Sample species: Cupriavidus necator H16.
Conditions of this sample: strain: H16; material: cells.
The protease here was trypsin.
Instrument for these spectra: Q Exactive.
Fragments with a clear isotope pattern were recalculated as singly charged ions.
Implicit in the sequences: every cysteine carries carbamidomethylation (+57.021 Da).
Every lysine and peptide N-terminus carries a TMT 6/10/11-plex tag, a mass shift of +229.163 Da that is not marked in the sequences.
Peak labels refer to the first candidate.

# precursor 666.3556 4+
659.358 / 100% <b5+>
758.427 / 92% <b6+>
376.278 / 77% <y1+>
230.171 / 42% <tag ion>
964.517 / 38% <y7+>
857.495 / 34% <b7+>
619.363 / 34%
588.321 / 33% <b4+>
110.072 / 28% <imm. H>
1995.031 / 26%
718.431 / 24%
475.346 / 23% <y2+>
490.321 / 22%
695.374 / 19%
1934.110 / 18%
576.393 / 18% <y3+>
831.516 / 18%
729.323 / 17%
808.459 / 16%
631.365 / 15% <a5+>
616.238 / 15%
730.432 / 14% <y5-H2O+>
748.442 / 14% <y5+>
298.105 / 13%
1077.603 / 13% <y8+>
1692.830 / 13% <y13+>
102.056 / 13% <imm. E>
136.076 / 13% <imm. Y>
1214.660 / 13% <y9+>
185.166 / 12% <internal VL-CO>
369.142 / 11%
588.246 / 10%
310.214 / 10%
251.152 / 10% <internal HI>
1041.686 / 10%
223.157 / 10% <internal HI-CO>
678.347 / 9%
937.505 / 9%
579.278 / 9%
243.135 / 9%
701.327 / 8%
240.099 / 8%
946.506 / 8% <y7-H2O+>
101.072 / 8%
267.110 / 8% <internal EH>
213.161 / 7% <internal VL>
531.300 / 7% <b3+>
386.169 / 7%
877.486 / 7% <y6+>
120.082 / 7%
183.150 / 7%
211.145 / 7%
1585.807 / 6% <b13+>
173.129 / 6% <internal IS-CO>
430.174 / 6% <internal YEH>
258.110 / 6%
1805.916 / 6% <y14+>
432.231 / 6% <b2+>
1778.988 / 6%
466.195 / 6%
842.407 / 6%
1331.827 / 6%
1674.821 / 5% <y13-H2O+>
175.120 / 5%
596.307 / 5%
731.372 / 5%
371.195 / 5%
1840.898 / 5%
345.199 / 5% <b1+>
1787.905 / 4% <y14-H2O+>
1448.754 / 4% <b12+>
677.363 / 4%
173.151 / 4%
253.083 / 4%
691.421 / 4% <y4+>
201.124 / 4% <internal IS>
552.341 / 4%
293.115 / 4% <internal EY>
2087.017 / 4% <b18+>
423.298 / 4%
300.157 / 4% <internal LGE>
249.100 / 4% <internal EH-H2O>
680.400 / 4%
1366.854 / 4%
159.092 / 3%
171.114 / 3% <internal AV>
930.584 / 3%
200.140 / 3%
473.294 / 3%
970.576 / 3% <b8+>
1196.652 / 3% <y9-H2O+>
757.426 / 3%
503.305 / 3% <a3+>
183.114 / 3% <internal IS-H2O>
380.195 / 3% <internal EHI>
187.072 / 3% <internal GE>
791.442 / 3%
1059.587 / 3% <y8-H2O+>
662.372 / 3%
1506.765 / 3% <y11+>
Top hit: DSVGAVVLGEYEHISEGDTVK - firm
Mods: only the fixed ones | Calculated monoisotopic mass: 2661.3903 Da | Measured neutral mass: 2661.393 Da | Order not shown by the fragments: G9-E10, Y11-E12